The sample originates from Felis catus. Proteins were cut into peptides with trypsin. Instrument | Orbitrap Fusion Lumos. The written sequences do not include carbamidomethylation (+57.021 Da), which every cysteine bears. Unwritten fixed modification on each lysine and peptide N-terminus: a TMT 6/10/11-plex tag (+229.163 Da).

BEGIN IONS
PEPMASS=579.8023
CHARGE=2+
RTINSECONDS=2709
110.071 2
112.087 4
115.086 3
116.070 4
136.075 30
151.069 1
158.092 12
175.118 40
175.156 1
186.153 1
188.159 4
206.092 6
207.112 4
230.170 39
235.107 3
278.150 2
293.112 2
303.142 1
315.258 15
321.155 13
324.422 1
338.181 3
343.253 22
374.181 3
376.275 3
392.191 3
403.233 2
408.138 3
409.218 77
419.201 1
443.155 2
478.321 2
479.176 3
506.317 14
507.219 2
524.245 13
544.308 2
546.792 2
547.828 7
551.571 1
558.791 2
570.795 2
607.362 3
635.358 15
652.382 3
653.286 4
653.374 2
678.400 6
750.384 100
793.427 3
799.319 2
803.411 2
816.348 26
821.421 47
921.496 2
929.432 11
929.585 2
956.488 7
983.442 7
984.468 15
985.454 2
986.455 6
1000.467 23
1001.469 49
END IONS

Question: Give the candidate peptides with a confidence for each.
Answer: {"IYEDAYR": "99%"}

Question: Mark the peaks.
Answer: 175.118 y1 | 338.181 y2 | 409.218 y3 | 524.245 y4 | 653.286 y5 | 816.348 y6 | 343.253 b1 | 506.317 b2 | 635.358 b3 | 750.384 b4 | 821.421 b5 | 158.092 y1-NH3 | 321.155 y2-NH3 | 392.191 y3-NH3 | 507.219 y4-NH3 | 799.319 y6-NH3 | 803.411 b5-H2O | 315.258 a1 | 478.321 a2 | 607.362 a3 | 793.427 a5 | 570.795 parent-H2O 2+ | 207.112 internal AY-CO | 235.107 internal AY | 293.112 internal YE | 408.138 internal YED | 479.176 internal YEDA | 112.087 R-NH3 immonium | 136.075 Y immonium | 230.170 intact tag

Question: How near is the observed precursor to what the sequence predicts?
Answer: Taking 579.8033 as the calculated m/z, the error equals -1.7 ppm.

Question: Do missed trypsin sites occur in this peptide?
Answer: None present.